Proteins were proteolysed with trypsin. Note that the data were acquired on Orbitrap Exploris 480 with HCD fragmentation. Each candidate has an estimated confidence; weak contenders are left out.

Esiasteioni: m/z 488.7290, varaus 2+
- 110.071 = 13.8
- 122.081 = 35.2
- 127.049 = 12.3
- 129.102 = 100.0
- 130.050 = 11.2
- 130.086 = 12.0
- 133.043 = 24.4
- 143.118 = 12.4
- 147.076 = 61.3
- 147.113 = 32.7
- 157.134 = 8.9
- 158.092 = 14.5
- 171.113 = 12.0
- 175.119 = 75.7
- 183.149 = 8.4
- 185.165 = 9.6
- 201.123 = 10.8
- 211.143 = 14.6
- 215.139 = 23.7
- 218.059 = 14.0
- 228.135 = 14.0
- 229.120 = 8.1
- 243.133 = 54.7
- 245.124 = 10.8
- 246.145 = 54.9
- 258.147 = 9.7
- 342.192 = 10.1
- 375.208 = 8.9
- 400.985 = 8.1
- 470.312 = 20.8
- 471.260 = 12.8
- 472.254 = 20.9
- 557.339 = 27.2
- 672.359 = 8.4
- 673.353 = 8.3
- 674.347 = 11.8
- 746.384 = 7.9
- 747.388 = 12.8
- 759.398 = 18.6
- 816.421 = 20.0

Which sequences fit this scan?
C(+57.02)GSDSPVVR (99%)

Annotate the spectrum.
a1 at 133.043 | y1-NH3 at 158.092 | y1 at 175.119 | b2 at 218.059 | y4 at 470.312 | y5 at 557.339 | y6 at 672.359 | y7 at 759.398 | y8 at 816.421

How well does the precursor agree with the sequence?
Expected m/z 488.7295; deviation -1.0 ppm.

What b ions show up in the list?
b2.